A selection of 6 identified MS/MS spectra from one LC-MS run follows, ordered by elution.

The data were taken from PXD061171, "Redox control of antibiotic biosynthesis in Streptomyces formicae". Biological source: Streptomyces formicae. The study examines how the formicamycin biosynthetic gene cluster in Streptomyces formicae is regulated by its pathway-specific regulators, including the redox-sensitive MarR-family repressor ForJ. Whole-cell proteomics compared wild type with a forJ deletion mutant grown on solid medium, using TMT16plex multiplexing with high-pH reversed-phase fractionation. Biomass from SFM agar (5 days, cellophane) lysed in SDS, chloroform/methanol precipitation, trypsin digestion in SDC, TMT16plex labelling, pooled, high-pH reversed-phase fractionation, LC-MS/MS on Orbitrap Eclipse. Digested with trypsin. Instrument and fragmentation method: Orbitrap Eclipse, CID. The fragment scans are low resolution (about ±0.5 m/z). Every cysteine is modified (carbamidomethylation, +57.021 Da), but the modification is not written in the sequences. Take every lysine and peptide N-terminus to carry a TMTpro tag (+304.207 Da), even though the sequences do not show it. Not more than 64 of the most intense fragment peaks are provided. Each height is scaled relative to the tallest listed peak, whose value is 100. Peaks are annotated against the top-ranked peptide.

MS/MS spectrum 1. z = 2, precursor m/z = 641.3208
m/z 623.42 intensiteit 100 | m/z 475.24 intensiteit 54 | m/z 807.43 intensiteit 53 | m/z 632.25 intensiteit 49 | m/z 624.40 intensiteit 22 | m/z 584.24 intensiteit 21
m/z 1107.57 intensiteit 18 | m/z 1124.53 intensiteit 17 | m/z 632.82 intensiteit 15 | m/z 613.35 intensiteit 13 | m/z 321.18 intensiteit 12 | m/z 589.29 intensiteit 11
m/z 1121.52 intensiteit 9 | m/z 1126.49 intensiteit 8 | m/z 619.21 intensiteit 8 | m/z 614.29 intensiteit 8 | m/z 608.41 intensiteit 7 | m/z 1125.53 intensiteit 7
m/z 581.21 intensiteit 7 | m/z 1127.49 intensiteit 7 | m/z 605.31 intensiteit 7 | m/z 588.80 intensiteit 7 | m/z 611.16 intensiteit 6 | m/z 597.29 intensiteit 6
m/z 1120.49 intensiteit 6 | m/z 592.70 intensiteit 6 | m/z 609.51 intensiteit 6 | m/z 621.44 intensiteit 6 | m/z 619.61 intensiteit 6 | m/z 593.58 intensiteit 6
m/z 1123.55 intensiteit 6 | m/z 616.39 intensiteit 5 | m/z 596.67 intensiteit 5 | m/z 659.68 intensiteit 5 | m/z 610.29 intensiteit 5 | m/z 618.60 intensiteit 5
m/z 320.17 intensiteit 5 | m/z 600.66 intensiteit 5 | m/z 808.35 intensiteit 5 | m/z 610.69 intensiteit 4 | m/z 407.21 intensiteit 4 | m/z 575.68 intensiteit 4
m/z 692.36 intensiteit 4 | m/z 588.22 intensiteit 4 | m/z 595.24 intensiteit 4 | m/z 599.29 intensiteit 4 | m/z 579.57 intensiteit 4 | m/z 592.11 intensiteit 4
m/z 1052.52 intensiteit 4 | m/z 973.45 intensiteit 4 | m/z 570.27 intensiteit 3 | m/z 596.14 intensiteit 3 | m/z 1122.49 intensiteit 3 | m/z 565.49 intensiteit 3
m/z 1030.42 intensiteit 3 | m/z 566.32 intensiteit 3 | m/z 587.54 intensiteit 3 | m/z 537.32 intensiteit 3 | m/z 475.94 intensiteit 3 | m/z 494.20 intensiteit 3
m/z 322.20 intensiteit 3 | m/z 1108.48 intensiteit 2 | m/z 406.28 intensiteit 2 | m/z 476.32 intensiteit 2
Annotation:
475.24	y5
621.44	b3
692.36	b4
807.43	b5
1107.57	b9
632.25	precursor-H2O 2+
808.35	b5 13C
1108.48	b9 13C
Match: SQTADGGADR
Match probability: 0.90
Runners-up: none in contention
Chemical formula: C44[13C]7H85N15[15N]2O21
Mass error: -0.9 ppm
Taxon: Streptomyces formicae

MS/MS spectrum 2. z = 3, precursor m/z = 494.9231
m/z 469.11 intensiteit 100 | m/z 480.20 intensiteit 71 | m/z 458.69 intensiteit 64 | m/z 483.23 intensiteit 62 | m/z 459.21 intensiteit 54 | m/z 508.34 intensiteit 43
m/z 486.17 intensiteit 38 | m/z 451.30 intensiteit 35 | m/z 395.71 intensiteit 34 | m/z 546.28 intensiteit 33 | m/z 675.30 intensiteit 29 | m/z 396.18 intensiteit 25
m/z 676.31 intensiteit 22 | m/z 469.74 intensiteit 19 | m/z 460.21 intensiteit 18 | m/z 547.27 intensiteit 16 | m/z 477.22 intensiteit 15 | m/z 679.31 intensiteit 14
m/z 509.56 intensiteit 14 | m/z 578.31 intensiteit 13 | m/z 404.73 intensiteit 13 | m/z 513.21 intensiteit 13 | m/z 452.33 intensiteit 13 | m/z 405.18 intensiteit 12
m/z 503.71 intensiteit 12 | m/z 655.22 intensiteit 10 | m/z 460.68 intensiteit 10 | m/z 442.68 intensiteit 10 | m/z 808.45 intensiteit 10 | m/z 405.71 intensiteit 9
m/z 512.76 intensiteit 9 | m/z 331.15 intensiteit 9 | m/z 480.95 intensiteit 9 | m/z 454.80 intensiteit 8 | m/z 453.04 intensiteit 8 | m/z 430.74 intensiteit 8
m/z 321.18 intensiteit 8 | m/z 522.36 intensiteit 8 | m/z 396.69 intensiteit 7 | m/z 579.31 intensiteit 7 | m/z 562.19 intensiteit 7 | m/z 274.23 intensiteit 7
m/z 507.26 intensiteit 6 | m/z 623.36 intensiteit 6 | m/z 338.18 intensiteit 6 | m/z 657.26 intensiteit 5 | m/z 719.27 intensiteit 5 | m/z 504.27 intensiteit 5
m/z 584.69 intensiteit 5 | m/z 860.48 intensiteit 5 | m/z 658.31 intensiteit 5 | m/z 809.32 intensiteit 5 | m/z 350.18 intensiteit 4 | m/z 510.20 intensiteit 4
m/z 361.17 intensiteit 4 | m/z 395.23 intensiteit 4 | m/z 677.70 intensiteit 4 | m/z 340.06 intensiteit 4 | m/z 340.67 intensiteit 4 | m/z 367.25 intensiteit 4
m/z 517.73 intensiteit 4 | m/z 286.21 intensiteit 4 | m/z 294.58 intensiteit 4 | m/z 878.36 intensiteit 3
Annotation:
274.23	y2
459.21	y4
546.28	y5
675.30	y6
338.18	y6 2+
453.04	y8 2+
578.31	b2
679.31	b3
808.45	b4
469.11	b5 2+
513.21	b6 2+
657.26	y6-H2O
503.71	b6-H2O 2+
460.21	y4 13C
579.31	b2 13C
809.32	b4 13C
Match: LCTEESGQVR
Match probability: 0.90
Runners-up: none in contention
Chemical formula: C54[13C]7H104N16[15N]2O22S
Mass error: +0.4 ppm
Taxon: Streptomyces formicae

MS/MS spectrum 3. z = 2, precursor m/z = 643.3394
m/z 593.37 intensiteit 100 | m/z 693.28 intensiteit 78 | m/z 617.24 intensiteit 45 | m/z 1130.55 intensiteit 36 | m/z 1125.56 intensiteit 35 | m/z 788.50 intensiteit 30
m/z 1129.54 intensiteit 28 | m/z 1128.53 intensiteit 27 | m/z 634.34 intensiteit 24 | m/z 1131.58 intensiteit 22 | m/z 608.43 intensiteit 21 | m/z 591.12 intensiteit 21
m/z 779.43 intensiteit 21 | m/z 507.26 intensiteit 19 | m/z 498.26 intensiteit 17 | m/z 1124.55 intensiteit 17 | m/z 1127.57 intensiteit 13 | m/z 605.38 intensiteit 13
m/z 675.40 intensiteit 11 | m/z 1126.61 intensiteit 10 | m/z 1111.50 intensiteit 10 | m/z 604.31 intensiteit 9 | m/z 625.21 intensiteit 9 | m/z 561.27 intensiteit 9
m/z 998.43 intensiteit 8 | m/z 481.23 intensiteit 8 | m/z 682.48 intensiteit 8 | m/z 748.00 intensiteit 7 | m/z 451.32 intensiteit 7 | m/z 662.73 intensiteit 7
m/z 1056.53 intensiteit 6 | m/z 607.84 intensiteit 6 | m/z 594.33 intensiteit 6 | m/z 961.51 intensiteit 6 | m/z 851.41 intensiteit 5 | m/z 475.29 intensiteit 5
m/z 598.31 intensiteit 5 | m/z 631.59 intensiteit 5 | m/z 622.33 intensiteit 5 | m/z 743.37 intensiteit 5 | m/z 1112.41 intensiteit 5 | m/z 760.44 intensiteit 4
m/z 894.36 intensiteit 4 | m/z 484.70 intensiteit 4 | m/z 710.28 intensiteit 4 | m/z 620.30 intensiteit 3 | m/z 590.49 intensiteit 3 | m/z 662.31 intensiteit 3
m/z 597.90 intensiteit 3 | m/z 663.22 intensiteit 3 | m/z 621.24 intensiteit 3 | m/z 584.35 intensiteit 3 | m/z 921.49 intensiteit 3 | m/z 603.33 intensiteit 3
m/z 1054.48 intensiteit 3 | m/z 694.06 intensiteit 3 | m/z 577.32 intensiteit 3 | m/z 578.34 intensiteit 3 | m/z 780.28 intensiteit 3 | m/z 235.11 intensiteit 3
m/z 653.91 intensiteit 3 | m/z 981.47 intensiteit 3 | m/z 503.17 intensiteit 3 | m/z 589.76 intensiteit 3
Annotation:
593.37	y5
779.43	y7
894.36	y8
507.26	b2
693.28	b4
851.41	b6
998.43	b7
1111.50	b8
475.29	y4-NH3
561.27	b3-NH3
675.40	b4-H2O
634.34	precursor-H2O 2+
594.33	y5 13C
780.28	y7 13C
1112.41	b8 13C
Match: SDADTGFLR
Match probability: 0.99
Runners-up: none in contention
Chemical formula: C49[13C]7H89N13[15N]2O19
Mass error: +0.6 ppm
Taxon: Streptomyces formicae

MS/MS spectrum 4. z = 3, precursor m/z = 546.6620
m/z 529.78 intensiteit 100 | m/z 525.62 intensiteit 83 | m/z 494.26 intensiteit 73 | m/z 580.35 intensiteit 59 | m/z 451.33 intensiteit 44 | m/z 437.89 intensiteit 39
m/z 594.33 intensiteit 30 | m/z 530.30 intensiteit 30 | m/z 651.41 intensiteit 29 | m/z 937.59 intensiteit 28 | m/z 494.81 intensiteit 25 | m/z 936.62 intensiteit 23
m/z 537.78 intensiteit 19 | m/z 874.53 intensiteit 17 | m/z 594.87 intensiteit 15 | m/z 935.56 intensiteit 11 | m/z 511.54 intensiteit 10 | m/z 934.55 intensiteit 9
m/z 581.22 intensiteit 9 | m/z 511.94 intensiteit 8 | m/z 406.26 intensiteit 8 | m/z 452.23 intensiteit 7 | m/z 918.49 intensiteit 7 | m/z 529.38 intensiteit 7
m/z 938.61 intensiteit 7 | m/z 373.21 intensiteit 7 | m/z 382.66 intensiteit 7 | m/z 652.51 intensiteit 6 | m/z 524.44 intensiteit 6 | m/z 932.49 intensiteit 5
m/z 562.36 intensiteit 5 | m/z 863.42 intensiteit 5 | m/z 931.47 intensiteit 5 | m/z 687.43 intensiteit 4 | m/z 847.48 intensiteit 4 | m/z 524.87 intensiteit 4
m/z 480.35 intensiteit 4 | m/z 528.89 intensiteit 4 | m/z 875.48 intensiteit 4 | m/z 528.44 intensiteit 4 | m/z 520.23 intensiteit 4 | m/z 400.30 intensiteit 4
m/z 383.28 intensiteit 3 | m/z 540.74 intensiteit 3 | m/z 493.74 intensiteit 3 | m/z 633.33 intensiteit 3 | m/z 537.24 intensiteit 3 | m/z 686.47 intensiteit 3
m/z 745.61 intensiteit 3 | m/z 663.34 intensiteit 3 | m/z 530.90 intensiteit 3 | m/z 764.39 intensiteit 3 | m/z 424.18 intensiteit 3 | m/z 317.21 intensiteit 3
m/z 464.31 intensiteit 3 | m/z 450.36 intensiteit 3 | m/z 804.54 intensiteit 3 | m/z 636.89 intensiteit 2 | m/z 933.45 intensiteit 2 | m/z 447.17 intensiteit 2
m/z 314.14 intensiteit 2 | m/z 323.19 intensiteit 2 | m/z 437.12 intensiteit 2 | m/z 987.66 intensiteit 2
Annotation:
451.33	y1
580.35	y2
651.41	y3
764.39	y4
874.53	b5
437.89	b5 2+
987.66	b6
494.26	b6 2+
529.78	b7 2+
594.33	b8 2+
562.36	y2-H2O
452.23	y1 13C
581.22	y2 13C
652.51	y3 13C
875.48	b5 13C
Match: AQQIEIAEK
Match probability: 0.99
Runners-up: none in contention
Chemical formula: C60[13C]14H126N14[15N]4O22
Mass error: -0.2 ppm

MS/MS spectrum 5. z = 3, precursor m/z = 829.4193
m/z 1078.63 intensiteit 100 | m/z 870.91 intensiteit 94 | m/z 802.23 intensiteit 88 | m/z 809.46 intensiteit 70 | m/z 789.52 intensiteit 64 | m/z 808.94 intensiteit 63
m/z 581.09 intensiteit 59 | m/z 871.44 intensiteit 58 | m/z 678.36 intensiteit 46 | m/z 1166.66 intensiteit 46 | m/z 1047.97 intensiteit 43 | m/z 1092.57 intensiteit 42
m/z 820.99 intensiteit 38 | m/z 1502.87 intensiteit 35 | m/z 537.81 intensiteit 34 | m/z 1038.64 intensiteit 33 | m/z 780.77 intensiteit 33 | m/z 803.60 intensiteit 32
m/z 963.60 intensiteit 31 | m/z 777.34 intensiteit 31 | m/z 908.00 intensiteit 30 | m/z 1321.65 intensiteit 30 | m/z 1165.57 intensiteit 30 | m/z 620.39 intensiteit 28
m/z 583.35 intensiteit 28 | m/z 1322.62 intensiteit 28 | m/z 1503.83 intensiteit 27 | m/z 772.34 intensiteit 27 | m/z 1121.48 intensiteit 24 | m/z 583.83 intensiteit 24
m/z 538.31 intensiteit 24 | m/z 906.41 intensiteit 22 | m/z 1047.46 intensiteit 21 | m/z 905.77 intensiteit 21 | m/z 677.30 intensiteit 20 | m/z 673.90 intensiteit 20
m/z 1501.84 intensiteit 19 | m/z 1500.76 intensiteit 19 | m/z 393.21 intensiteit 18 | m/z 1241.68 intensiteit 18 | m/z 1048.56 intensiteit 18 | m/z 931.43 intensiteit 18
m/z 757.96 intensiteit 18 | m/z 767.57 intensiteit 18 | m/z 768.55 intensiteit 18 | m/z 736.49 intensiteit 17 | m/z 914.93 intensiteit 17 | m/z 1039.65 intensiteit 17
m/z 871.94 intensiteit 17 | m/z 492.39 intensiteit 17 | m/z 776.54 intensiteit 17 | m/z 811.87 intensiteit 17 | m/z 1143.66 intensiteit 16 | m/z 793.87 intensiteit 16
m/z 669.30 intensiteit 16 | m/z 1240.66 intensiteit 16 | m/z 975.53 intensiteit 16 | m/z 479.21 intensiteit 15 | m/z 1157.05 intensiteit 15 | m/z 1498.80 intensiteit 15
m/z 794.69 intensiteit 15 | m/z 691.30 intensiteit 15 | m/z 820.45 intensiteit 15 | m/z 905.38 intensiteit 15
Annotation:
393.21	y3
492.39	y4
620.39	y5
677.30	y6
776.54	y7
1165.57	y10
583.35	y10 2+
669.30	y12 2+
678.36	b3
1092.57	b7
1321.65	b10
905.77	b14 2+
1047.97	b17 2+
1157.05	b19 2+
975.53	b6-H2O
1038.64	b17-H2O 2+
1322.62	b10 13C
Match: EEDITTVGGDPYEVGQVFAR
Match probability: 0.99
Runners-up: none in contention
Chemical formula: C103[13C]7H169N25[15N]2O38
Mass error: +2.5 ppm

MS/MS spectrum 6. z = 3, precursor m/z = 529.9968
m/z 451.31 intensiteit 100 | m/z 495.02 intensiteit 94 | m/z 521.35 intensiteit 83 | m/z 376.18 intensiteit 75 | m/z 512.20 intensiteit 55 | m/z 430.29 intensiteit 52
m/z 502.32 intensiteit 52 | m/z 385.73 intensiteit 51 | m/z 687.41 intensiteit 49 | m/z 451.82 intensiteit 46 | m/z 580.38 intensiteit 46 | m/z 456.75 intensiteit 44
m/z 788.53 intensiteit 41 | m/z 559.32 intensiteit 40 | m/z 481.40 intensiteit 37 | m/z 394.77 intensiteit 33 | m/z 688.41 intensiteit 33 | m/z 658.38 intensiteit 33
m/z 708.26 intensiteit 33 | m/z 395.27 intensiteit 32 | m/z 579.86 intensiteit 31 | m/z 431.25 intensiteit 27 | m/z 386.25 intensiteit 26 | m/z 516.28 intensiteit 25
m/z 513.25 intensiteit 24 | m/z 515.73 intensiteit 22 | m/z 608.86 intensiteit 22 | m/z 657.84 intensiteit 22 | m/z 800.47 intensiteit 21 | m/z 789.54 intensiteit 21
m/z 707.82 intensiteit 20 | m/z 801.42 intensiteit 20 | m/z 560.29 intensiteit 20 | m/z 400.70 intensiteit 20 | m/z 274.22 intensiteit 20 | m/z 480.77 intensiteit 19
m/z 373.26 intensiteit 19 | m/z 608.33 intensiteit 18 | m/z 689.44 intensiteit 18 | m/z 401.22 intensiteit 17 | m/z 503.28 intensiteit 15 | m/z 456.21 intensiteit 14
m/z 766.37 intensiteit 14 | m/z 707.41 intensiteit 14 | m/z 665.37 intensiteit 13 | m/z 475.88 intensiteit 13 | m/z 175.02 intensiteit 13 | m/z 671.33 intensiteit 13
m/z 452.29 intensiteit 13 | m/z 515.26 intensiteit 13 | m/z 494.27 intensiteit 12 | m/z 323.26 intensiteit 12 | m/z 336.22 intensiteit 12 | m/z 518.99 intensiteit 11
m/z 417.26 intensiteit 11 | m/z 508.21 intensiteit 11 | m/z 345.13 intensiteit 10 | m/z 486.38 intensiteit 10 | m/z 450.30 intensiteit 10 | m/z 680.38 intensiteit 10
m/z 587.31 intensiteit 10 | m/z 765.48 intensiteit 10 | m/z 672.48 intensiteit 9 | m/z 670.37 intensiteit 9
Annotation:
175.02	y1
274.22	y2
373.26	y3
430.29	y4
559.32	y5
687.41	y6
800.47	y7
400.70	y7 2+
450.30	y8 2+
788.53	b5
451.31	b6 2+
515.26	b7 2+
579.86	b8 2+
608.33	b9 2+
658.38	b10 2+
707.41	b11 2+
560.29	y5 13C
789.54	b5 13C
Match: LAVTVIQEGVVR
Match probability: 0.90
Runners-up: none in contention
Chemical formula: C65[13C]7H127N17[15N]2O20
Mass error: +0.3 ppm
Taxon: Streptomyces formicae